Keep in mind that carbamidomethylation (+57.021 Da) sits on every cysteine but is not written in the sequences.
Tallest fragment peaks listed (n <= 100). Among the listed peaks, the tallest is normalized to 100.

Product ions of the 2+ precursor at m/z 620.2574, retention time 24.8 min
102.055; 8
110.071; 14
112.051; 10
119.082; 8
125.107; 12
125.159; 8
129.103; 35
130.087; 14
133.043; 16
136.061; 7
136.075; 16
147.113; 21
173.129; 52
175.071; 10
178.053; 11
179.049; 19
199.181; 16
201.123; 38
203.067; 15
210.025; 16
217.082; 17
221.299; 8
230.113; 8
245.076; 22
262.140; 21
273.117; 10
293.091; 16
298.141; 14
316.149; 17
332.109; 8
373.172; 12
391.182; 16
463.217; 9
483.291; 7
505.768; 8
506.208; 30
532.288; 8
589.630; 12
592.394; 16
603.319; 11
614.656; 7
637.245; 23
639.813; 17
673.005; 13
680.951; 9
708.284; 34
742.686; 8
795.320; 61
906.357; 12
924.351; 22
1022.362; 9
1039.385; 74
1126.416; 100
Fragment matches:
102.06 → imm E
129.10 → y(1)-H2O+
130.09 → y(1)-NH3+
147.11 → y(1)+
173.13 → a(2)+
175.07 → internal SD-CO
201.12 → b(2)+
203.07 → internal SD
217.08 → internal ES
245.08 → internal DE
262.14 → y(2)+
298.14 → b(3)-H2O+
316.15 → b(3)+
332.11 → internal SDE
373.17 → y(3)-H2O+
391.18 → y(3)+
506.21 → y(4)+
637.25 → y(5)+
708.28 → y(6)+
795.32 → y(7)+
906.36 → y(8)-H2O+
924.35 → y(8)+
1022.36 → y(9)-NH3+
1039.39 → y(9)+
1126.42 → y(10)+
Peptide matches:
- LSDESAMDEDK - 99%
Modifications: none | Theoretical neutral mass: 1238.4973 Da | Error: +2.4 ppm | Matched intensity: 68% | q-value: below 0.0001 | Source protein: BTB/POZ domain-containing protein 8 (BTBD8, Q5XKL5) | Species: Homo sapiens

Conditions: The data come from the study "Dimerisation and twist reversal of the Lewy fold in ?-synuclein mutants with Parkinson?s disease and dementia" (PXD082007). Organism of origin: Homo sapiens. Conditions of this sample: material: brain; extract: sarkosyl-insoluble fraction; clinical group: Parkinson's disease; method: label-free LC-MS/MS, Q Exactive Plus. Digestion protease: trypsin. Tandem mass spectra were obtained by HCD.